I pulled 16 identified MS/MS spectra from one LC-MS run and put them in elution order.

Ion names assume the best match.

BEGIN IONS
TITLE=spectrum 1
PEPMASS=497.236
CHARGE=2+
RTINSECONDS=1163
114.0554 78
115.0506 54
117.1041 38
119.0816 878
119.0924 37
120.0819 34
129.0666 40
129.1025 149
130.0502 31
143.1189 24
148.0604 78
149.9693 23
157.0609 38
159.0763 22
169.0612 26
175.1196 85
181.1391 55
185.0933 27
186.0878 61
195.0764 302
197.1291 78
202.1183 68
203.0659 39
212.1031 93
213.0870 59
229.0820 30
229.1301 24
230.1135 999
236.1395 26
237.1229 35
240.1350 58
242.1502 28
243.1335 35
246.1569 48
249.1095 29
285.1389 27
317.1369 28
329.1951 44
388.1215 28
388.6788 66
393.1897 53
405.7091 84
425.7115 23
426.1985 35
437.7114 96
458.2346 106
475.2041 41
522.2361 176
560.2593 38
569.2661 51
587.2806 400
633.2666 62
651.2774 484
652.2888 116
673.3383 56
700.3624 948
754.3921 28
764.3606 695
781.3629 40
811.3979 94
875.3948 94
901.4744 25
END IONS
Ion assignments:
* 230.1135 = b2
* 700.3624 = y6-CH4SO
* 764.3606 = y6
* 651.2774 = y5
* 587.2806 = y5-CH4SO
* 522.2361 = y4
* 458.2346 = y4-CH4SO
* 437.7114 = y7-H2O 2+
* 875.3948 = y7-NH3
* 212.1031 = b2-H2O
* 175.1196 = y1
* 202.1183 = a2
* 633.2666 = y5-H2O
* 213.0870 = b2-NH3
* 393.1897 = y3
* 246.1569 = y2
* 329.1951 = y3-CH4SO
* 317.1369 = y5-H2O 2+
* 229.1301 = y2-NH3
Putative peptide: TQIEEM(ox)AR (very high, 99%)
Share of listed intensity explained: 60%; Stretches of unproven order: T1-Q2

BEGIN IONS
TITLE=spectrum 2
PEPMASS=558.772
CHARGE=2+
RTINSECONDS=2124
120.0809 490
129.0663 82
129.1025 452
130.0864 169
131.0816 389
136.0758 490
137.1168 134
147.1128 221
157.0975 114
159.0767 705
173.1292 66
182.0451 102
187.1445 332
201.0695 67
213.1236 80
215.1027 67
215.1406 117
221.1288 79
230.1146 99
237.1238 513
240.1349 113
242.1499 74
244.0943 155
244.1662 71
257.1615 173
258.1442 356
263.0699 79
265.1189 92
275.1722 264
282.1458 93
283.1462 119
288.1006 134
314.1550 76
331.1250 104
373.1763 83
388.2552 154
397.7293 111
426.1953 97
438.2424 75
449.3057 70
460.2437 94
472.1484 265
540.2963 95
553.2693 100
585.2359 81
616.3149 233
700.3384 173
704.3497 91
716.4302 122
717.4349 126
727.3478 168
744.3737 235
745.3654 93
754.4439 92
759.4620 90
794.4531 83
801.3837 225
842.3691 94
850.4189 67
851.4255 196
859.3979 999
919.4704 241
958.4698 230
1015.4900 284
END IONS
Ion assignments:
* 859.3979 = y6
* 159.0767 = b2
* 129.1025 = y1-H2O
* 131.0816 = a2
* 258.1442 = b3
* 1015.4900 = y8
* 472.1484 = int(DQC[+125.0477])
* 275.1722 = y2
* 744.3737 = y5
* 616.3149 = y4
* 958.4698 = y7
* 147.1128 = y1
* 257.1615 = y2-H2O
* 130.0864 = y1-NH3
* 727.3478 = y5-NH3
* 244.0943 = int(DQ)
* 388.2552 = y3
* 157.0975 = int(GV)
* 240.1349 = b3-H2O
* 842.3691 = b7
* 373.1763 = b4
* 585.2359 = int(DQC[+125.0477]I)
* 242.1499 = int(IQ)
* 215.1027 = int(VD)
Putative peptide: TGVDQC[+125.0477]IQK (high, 90%)

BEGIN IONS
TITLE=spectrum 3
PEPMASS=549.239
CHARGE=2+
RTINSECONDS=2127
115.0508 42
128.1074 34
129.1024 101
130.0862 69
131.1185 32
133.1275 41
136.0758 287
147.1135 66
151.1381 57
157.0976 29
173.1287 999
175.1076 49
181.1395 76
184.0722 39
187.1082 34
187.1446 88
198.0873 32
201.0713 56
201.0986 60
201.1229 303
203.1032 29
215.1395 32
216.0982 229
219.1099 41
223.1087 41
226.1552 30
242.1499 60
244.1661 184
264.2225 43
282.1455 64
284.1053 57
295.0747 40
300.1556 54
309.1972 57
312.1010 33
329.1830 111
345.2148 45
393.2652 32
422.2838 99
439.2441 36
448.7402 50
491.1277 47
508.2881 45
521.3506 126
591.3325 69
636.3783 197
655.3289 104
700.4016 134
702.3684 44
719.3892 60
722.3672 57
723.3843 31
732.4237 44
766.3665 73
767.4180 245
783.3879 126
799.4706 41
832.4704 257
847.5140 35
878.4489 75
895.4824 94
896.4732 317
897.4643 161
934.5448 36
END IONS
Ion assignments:
* 136.0758 = Imm-Y
* 244.1661 = y2
* 129.1024 = y1-H2O
* 130.0862 = y1-NH3
* 147.1135 = y1
* 722.3672 = y6
* 201.0713 = a1
* 491.1277 = b3
* 345.2148 = y3
* 312.1010 = b2-CH4SO
* 226.1552 = y2-H2O
Putative peptide: C[+125.0477]M[+15.9949]DVYTPK (high, 90%)

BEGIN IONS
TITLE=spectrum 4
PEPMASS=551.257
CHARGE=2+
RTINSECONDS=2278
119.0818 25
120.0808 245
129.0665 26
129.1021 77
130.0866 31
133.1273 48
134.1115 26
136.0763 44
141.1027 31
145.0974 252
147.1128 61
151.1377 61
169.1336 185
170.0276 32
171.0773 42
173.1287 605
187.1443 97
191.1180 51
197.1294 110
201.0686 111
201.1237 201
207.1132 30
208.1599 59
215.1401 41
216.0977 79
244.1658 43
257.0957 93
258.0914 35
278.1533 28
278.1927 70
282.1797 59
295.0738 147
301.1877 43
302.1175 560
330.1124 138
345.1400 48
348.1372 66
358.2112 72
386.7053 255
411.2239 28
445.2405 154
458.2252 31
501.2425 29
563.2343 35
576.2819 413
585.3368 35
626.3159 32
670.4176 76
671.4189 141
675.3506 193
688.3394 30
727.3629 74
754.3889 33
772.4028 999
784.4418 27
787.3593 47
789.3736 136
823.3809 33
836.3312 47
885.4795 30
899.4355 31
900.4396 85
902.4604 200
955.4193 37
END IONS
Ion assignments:
* 772.4028 = y8
* 302.1175 = a2
* 576.2819 = y6
* 386.7053 = y8 2+
* 675.3506 = y7
* 169.1336 = int(PV-CO)
* 445.2405 = y5
* 330.1124 = b2
* 197.1294 = int(PV)
* 129.1021 = y1-H2O
* 358.2112 = y4
* 147.1128 = y1
* 244.1658 = y2
* 301.1877 = y3
* 754.3889 = y8-H2O
* 130.0866 = y1-NH3
Putative peptide: TC[+125.0477]PVMSGGPK (high, 90%)

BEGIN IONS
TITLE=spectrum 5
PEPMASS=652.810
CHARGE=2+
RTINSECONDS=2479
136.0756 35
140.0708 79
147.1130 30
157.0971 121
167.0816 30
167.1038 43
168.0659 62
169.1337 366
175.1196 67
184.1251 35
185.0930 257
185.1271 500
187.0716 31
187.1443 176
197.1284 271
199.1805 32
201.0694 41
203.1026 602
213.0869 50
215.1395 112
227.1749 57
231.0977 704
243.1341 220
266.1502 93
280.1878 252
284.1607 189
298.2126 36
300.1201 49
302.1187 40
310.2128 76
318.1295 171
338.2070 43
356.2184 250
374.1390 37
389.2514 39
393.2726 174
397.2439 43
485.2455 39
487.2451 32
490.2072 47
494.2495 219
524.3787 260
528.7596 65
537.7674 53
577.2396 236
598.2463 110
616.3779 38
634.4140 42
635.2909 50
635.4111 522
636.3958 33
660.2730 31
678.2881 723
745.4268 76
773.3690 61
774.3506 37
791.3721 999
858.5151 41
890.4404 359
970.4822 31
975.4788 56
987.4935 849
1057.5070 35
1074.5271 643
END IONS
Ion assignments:
* 791.3721 = y6
* 987.4935 = y8
* 678.2881 = y5
* 231.0977 = b2
* 1074.5271 = y9
* 203.1026 = a2
* 169.1337 = int(PV-CO)
* 890.4404 = y7
* 197.1284 = int(PV)
* 185.0930 = int(SP)
* 577.2396 = y4
* 494.2495 = y8 2+
* 284.1607 = int(SPV)
* 187.1443 = int(LT-CO)
* 318.1295 = b3
* 157.0971 = int(SP-CO)
* 215.1395 = int(LT)
* 266.1502 = int(SPV-H2O)
* 310.2128 = int(PVL)
* 175.1196 = y1
* 528.7596 = y9-H2O 2+
* 773.3690 = y6-H2O
* 537.7674 = y9 2+
* 213.0869 = b2-H2O
* 300.1201 = b3-H2O
* 490.2072 = y3
* 397.2439 = int(SPVL)
* 485.2455 = y8-H2O 2+
* 774.3506 = y6-NH3
* 1057.5070 = y9-NH3
* 660.2730 = y5-H2O
* 167.0816 = int(SP-H2O)
Putative peptide: TESPVLTSSC[+125.0477]R (high, 90%)

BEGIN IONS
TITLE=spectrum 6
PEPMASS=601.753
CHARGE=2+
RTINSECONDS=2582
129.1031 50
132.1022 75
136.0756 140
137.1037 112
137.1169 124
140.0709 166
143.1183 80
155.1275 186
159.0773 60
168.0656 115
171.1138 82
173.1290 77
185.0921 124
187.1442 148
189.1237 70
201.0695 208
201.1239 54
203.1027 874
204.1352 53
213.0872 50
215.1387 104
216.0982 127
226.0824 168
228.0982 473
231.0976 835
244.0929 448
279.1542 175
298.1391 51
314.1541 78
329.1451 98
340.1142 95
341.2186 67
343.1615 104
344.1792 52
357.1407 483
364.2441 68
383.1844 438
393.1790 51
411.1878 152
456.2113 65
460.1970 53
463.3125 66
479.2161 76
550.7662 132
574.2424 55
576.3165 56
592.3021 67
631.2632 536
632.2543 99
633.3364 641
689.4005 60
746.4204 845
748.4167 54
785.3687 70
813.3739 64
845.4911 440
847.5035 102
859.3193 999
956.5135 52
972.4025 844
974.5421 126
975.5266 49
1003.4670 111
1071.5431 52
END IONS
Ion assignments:
* 859.3193 = y6
* 203.1027 = a2
* 972.4025 = y7
* 231.0976 = b2
* 631.2632 = y5
* 574.2424 = y4
* 460.1970 = y3
* 344.1792 = b3
* 213.0872 = b2-H2O
Putative peptide: TELC[+125.0477]GNC[+125.0477]GR (high, 90%)

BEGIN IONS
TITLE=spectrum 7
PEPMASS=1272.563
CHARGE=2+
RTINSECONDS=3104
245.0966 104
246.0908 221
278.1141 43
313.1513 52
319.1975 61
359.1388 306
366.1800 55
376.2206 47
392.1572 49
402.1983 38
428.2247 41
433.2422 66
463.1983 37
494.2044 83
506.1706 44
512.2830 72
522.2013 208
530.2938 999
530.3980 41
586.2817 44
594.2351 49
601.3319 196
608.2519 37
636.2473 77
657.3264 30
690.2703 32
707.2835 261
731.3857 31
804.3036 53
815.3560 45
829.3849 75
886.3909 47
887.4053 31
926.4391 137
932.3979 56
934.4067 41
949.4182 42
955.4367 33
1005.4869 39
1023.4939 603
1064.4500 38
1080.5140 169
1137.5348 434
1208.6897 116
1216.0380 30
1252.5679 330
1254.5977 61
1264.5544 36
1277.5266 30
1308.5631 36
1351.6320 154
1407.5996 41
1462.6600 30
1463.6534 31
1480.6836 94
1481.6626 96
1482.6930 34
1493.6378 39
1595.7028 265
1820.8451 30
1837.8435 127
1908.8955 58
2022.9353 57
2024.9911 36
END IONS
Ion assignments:
* 530.2938 = y6
* 1023.4939 = y10
* 1137.5348 = y12
* 1252.5679 = y13
* 359.1388 = b3
* 1595.7028 = y16
* 707.2835 = b6
* 246.0908 = int(MN)
* 522.2013 = b4
* 601.3319 = y7
* 1080.5140 = y11
* 1351.6320 = y14
* 926.4391 = y9
* 1837.8435 = y17
* 245.0966 = b2
* 1480.6836 = y15
* 494.2044 = a4
* 636.2473 = b5
* 829.3849 = y8
* 512.2830 = y6-H2O
* 433.2422 = y5
* 319.1975 = y3
* 1908.8955 = y18
* 2022.9353 = y19
* 932.3979 = b7-NH3
* 313.1513 = int(PGGT)
* 392.1572 = int(NYN)
* 376.2206 = y4
* 586.2817 = int(K[+114.0429]DEV)
* 278.1141 = int(NY)
* 949.4182 = b7
* 428.2247 = int(NAK[+114.0429])
* 1407.5996 = b11
* 1005.4869 = y10-H2O
* 1064.4500 = b8
* 608.2519 = a5
* 1463.6534 = y15-NH3
* 1462.6600 = y15-H2O
* 1216.0380 = y22 2+
Putative peptide: [+42.0106]-AMNYNAK[+114.0429]DEVDGGPPC[+125.0477]APGGTAK (high, 90%)

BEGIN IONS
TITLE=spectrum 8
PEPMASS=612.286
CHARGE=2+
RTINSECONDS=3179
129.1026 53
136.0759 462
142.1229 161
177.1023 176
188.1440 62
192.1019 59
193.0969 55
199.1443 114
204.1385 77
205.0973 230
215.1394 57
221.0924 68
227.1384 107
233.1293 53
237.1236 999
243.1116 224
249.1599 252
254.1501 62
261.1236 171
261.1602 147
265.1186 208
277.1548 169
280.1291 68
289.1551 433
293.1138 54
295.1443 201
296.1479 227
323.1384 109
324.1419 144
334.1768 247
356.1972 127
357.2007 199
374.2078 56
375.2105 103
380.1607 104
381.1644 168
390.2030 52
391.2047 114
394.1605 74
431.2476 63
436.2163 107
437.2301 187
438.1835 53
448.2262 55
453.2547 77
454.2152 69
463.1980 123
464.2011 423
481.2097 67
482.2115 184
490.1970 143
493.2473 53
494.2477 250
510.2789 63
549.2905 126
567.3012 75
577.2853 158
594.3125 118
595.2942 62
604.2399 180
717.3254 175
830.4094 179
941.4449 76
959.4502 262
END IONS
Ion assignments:
* 237.1236 = a2
* 136.0759 = Imm-Y
* 959.4502 = y7
* 265.1186 = b2
* 604.2399 = y4
* 830.4094 = y6
* 717.3254 = y5
* 490.1970 = y3
* 941.4449 = y7-H2O
* 394.1605 = b3
* 129.1026 = y1-H2O
Putative peptide: TYELLNC[+125.0477]DK (high, 90%)

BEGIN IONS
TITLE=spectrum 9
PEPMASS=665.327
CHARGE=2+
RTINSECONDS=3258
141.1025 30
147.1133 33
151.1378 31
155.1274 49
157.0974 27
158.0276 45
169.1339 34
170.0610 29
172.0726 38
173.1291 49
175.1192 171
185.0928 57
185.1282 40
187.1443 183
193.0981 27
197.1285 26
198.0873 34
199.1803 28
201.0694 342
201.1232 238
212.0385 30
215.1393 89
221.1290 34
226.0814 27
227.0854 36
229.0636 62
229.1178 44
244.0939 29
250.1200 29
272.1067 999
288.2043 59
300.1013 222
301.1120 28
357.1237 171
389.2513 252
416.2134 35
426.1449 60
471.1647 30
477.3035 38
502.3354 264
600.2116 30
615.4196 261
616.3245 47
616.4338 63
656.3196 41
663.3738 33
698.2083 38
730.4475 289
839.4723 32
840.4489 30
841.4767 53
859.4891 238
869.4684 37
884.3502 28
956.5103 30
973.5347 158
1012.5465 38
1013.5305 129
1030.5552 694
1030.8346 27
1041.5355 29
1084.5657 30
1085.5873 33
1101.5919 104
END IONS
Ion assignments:
* 272.1067 = a2
* 1030.5552 = y9
* 201.0694 = a1
* 730.4475 = y6
* 502.3354 = y4
* 615.4196 = y5
* 389.2513 = y3
* 201.1232 = int(DI-CO)
* 859.4891 = y7
* 300.1013 = b2
* 187.1443 = int(IT-CO)
* 357.1237 = b3
* 175.1192 = y1
* 973.5347 = y8
* 1013.5305 = y9-NH3
* 1101.5919 = y10
* 215.1393 = int(IT)
* 288.2043 = y2
* 841.4767 = y7-H2O
* 229.1178 = int(DI)
* 656.3196 = precursor-H2O 2+
* 698.2083 = b6-NH3
* 1012.5465 = y9-H2O
* 172.0726 = int(GN)
* 956.5103 = y8-NH3
* 471.1647 = b4
* 1084.5657 = y10-NH3
* 600.2116 = b5
* 244.0939 = int(NE)
* 301.1120 = int(GNE)
* 226.0814 = int(NE-H2O)
* 197.1285 = int(IT-H2O)
Putative peptide: C[+125.0477]AGNEDIITLR (high, 90%)

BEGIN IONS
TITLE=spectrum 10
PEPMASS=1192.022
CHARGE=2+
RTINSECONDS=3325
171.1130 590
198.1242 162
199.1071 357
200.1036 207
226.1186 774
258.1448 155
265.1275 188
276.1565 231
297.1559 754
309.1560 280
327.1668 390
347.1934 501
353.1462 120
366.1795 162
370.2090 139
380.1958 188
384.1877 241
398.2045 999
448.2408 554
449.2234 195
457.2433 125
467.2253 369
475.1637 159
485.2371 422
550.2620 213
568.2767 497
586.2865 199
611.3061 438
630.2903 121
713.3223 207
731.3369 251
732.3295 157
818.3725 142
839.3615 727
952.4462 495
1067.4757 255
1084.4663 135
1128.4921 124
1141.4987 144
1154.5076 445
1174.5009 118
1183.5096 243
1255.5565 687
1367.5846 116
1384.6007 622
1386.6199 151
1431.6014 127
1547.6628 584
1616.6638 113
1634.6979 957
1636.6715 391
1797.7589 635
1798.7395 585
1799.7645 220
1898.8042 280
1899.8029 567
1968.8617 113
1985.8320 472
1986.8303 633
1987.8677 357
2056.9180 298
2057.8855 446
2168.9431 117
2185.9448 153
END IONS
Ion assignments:
* 398.2045 = b4
* 1634.6979 = y13
* 226.1186 = int(PQ)
* 297.1559 = int(PQA)
* 839.3615 = y6
* 1255.5565 = y10
* 1797.7589 = y14
* 1986.8303 = y16 iso1
* 1384.6007 = y11
* 171.1130 = a2
* 1547.6628 = y12
* 1899.8029 = y15 iso1
* 448.2408 = y4
* 347.1934 = y3
* 568.2767 = b6-H2O
* 952.4462 = y7
* 1985.8320 = y16
* 1154.5076 = y9
* 611.3061 = y5
* 485.2371 = b5
* 327.1668 = b3
* 467.2253 = b5-H2O
* 199.1071 = b2
* 309.1560 = b3-H2O
* 1898.8042 = y15
* 1067.4757 = y8
* 731.3369 = b7-H2O
* 1183.5096 = precursor-NH3 2+
* 384.1877 = int(PQAS)
* 276.1565 = y2
* 200.1036 = int(QA)
* 586.2865 = b6
* 380.1958 = b4-H2O
* 198.1242 = int(PQ-CO)
* 732.3295 = b7-NH3
* 258.1448 = y2-H2O
* 1141.4987 = y19 2+
* 818.3725 = b8-H2O
* 370.2090 = a4
* 1084.4663 = y18-NH3 2+
* 1431.6014 = b13
* 457.2433 = a5
* 1128.4921 = b10
* 1367.5846 = y11-NH3
Putative peptide: TPQASTYSYETSDLC[+125.0477]YTAEK (high, 90%)

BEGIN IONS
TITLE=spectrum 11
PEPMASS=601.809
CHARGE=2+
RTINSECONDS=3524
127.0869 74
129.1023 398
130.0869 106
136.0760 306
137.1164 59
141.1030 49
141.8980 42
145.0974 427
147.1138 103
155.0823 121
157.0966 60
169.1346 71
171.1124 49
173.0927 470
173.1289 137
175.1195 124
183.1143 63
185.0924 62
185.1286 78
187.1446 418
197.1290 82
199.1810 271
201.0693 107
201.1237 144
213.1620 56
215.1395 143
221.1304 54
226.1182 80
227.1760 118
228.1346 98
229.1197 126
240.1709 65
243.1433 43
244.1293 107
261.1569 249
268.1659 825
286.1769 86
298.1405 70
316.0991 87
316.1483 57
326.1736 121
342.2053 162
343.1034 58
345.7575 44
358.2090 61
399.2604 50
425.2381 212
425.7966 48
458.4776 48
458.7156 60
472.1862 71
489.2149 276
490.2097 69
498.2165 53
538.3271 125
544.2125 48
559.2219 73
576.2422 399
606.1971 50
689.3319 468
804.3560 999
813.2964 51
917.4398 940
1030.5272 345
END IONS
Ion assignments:
* 804.3560 = y6
* 917.4398 = y7
* 268.1659 = b3-H2O
* 173.0927 = b2
* 689.3319 = y5
* 145.0974 = a2
* 187.1446 = int(TI-CO)
* 576.2422 = y4
* 129.1023 = y1-H2O
* 1030.5272 = y8
* 489.2149 = y3
* 199.1810 = int(IL-CO)
* 261.1569 = y2
* 342.2053 = int(ILD)
* 201.1237 = int(LS)
* 215.1395 = int(TI)
* 173.1289 = int(LS-CO)
* 229.1197 = int(LD)
* 155.0823 = b2-H2O
* 227.1760 = int(IL)
* 244.1293 = y2-NH3
* 130.0869 = y1-NH3
* 147.1138 = y1
* 316.0991 = int(SC[+125.0477])
* 286.1769 = b3
* 197.1290 = int(TI-H2O)
* 559.2219 = y4-NH3
* 472.1862 = y3-NH3
* 183.1143 = int(LS-H2O)
* 399.2604 = b4
* 544.2125 = int(DLSC[+125.0477])
Putative peptide: ATILDLSC[+125.0477]NK (high, 90%)

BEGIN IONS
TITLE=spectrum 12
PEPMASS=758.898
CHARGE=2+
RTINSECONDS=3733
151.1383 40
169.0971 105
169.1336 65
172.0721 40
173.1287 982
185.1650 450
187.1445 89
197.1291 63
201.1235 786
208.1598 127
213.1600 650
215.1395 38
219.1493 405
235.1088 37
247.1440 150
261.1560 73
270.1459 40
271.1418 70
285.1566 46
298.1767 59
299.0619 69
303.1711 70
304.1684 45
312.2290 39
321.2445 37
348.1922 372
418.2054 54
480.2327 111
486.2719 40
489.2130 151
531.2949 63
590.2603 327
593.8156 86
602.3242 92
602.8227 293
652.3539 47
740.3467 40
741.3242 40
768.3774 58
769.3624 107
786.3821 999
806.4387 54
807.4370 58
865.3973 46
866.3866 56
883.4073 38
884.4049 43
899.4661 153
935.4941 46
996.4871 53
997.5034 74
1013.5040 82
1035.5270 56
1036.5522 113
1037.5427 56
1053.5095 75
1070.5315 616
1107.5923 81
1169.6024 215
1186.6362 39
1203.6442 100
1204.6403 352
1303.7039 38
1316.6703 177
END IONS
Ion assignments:
* 786.3821 = y6
* 173.1287 = a2
* 201.1235 = b2
* 1070.5315 = y9
* 219.1493 = int(VF-CO)
* 348.1922 = b3
* 590.2603 = y4
* 1169.6024 = y10
* 1316.6703 = y11
* 899.4661 = y7
* 489.2130 = y3
* 247.1440 = int(VF)
* 769.3624 = y6-NH3
* 1013.5040 = y8
* 1053.5095 = y9-NH3
* 261.1560 = y2
* 271.1418 = int(VGN)
* 169.1336 = int(PV-CO)
* 197.1291 = int(PV)
* 298.1767 = int(PVT)
* 768.3774 = y6-H2O
* 418.2054 = int(FVGN)
* 996.4871 = y8-NH3
* 285.1566 = int(GNL)
* 304.1684 = int(FVG)
* 172.0721 = int(GN)
* 486.2719 = b5-H2O
Putative peptide: TVFVGNLPVTC[+125.0477]NK (high, 90%)

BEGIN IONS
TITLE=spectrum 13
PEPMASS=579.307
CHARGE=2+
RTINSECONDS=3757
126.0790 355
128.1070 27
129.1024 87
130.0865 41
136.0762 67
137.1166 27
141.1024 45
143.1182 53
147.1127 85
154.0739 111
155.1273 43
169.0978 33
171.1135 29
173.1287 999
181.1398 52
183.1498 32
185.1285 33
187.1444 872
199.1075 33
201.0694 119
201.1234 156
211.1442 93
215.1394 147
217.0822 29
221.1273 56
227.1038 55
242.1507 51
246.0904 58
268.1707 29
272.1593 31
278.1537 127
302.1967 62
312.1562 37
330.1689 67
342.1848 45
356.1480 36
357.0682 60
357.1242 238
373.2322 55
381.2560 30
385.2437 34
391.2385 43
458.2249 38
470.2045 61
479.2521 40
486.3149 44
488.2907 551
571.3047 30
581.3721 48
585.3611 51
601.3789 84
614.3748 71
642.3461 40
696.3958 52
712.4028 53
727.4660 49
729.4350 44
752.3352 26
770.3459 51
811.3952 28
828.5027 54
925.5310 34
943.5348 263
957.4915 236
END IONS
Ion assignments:
* 173.1287 = a2
* 488.2907 = y4
* 957.4915 = y7
* 201.1234 = b2
* 278.1537 = y2
* 129.1024 = y1-H2O
* 147.1127 = y1
* 601.3789 = y5
* 470.2045 = int(C[+125.0477]QI)
* 712.4028 = y6-NH3
* 342.1848 = int(PLM)
* 729.4350 = y6
* 391.2385 = y3
* 130.0865 = y1-NH3
* 479.2521 = y7 2+
Putative peptide: TVC[+125.0477]QIPLMK (high, 90%)

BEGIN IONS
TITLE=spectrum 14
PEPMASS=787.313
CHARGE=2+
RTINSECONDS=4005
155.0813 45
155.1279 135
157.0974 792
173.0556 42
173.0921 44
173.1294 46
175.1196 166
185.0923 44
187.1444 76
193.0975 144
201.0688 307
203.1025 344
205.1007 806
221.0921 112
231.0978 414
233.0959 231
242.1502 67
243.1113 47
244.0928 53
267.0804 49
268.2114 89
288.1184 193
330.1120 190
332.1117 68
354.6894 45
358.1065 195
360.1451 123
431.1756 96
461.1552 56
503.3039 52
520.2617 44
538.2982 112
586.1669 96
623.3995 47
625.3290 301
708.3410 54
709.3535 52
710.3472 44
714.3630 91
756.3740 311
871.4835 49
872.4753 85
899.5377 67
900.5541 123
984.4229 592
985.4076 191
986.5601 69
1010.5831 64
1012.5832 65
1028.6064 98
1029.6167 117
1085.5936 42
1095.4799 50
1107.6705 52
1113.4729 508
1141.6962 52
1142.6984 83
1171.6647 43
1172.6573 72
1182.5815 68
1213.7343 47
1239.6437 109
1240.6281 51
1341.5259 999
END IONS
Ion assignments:
* 1341.5259 = y9
* 205.1007 = a2
* 984.4229 = y7
* 1113.4729 = y8
* 756.3740 = y6
* 625.3290 = y5
* 233.0959 = b2
* 358.1065 = int(C[+125.0477]E)
* 330.1120 = int(C[+125.0477]E-CO)
* 175.1196 = y1
* 538.2982 = y4
* 586.1669 = int(C[+125.0477]EC[+125.0477])
* 461.1552 = b3
Putative peptide: TMC[+125.0477]EC[+125.0477]MSSYLR (high, 90%)

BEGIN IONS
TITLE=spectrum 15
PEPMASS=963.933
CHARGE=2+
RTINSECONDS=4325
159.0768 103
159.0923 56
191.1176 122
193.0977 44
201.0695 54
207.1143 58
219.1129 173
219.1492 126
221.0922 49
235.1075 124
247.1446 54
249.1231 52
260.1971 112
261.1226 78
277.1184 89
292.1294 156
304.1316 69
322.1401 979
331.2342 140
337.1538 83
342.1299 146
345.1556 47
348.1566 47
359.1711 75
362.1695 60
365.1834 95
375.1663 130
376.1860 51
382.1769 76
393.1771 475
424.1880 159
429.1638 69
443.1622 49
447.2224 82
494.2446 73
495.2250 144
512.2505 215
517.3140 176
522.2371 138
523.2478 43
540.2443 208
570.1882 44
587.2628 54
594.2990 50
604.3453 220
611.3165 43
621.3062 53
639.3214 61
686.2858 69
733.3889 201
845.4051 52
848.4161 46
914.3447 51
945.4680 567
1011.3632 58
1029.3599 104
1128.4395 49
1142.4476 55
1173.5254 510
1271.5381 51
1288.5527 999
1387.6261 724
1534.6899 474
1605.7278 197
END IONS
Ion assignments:
* 1288.5527 = y10
* 322.1401 = b3
* 1387.6261 = y11
* 945.4680 = y8
* 1173.5254 = y9
* 393.1771 = b4
* 1534.6899 = y12
* 604.3453 = y5
* 512.2505 = a5
* 540.2443 = b5
* 733.3889 = y6
* 1605.7278 = y13
* 517.3140 = y4
* 219.1129 = int(AF)
* 292.1294 = int(GYA)
* 342.1299 = int(PDE)
* 331.2342 = y3
* 522.2371 = b5-H2O
* 375.1663 = b4-H2O
* 219.1492 = int(FV-CO)
* 235.1075 = int(YA)
* 191.1176 = int(AF-CO)
* 260.1971 = y2
* 159.0768 = b2
* 365.1834 = a4
* 382.1769 = int(YAF)
* 429.1638 = int(PDES)
* 304.1316 = b3-H2O
* 362.1695 = int(FVD)
* 207.1143 = int(YA-CO)
* 159.0923 = Imm-W
* 587.2628 = y9 2+
* 247.1446 = int(FV)
* 621.3062 = b6-H2O
* 443.1622 = int(VDC[+125.0477])
* 221.0922 = int(GY)
* 345.1556 = int(SWA)
* 848.4161 = y7
* 193.0977 = int(GY-CO)
* 570.1882 = int(C[+125.0477]PDE)
Putative peptide: TGYAFVDC[+125.0477]PDESWALK (high, 90%)

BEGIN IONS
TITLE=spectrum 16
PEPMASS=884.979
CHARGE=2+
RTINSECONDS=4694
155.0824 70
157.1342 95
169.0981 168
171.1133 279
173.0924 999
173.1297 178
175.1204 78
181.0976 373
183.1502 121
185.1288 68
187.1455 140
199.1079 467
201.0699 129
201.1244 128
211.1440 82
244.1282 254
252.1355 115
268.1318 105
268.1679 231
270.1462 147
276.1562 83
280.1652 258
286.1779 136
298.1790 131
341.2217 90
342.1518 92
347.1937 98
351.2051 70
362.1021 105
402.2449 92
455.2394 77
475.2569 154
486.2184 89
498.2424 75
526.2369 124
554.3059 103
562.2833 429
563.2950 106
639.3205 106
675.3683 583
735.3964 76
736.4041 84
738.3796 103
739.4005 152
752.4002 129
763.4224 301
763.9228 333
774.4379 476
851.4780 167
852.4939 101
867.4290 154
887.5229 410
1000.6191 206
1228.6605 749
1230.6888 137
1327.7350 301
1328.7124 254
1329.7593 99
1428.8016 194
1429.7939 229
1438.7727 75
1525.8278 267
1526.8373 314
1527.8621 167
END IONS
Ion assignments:
* 173.0924 = b2
* 1228.6605 = y10
* 675.3683 = y6
* 774.4379 = y7
* 199.1079 = int(PT)
* 562.2833 = y5
* 887.5229 = y8
* 181.0976 = int(PT-H2O)
* 763.9228 = y13 2+ iso1
* 1526.8373 = y13 iso1
* 1327.7350 = y11
* 763.4224 = y13 2+
* 171.1133 = int(PT-CO)
* 1525.8278 = y13
* 280.1652 = int(PTV-H2O)
* 244.1282 = b3
* 1429.7939 = y12 iso1
* 1000.6191 = y9
* 1428.8016 = y12
* 173.1297 = int(TV-CO)
* 169.0981 = int(AP)
* 475.2569 = y4
* 270.1462 = int(APT)
* 298.1790 = int(PTV)
* 752.4002 = int(PTVC[+125.0477]LL)
* 201.1244 = int(TV)
* 526.2369 = int(PTVC[+125.0477])
* 252.1355 = int(APT-H2O)
* 639.3205 = int(PTVC[+125.0477]L)
* 554.3059 = int(VC[+125.0477]LL)
* 347.1937 = y3
* 342.1518 = int(C[+125.0477]L)
* 276.1562 = y2
* 155.0824 = b2-H2O
Putative peptide: TAAPTVC[+125.0477]LLVLSQAEK (high, 90%)

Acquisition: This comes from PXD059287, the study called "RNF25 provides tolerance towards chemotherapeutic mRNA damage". Species: Homo sapiens. Recorded for this sample: strain: HAP1; material: cells; dose: 5 µM; time: 4 hours; extract: diGly (ubiquitin remnant) peptide enrichment. For digestion, trypsin was used. Acquisition: HCD on Q Exactive Plus.